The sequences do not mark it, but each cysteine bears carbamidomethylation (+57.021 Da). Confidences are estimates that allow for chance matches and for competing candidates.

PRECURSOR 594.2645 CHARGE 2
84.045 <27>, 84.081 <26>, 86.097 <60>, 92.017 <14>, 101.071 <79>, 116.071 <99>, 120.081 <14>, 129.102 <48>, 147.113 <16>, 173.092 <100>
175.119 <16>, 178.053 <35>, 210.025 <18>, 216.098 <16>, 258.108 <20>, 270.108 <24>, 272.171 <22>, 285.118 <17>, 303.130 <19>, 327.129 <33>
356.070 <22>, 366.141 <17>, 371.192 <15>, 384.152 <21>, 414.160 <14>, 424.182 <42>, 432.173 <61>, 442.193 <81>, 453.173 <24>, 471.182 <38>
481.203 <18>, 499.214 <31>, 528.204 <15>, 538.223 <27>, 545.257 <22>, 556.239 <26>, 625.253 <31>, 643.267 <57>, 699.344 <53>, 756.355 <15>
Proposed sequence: SSQELSGGPGDGP, probability 0.99
Formula: C47H74N14O22
Bond coverage: 8 of 12
Source protein: Transcription intermediary factor 1-beta (TRIM28, Q13263)
Species: Homo sapiens
Observed mass: 1186.514 Da
Cleavage: one end was not made by the enzyme
Matched peaks: 173.092 is y2+, 116.071 is y1+, 442.193 is y5+, 101.071 is immonium Q, 432.173 is b4+, 86.097 is immonium L/I, 643.267 is y8+, 424.182 is y5-H2O+, 327.129 is y4-H2O+, 625.253 is y8-H2O+, 499.214 is y6+, 84.045 is immonium E-H2O, 538.223 is y7-H2O+, 556.239 is y7+, 270.108 is y3-H2O+, 545.257 is b5+, 258.108 is internal-QE, 303.130 is b3+, 481.203 is y6-H2O+, 285.118 is b3-H2O+, 216.098 is internal-SQ, 371.192 is internal-QEL, 756.355 is y9+, 414.160 is b4-H2O+

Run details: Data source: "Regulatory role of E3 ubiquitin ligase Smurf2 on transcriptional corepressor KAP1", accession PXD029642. Sample origin: Homo sapiens. Recorded for this sample: strain: HEK293T; material: cells; genotype: FLAG-KAP1 overexpression. Proteins were cut into peptides with trypsin. Run on Q Exactive, fragmented with HCD.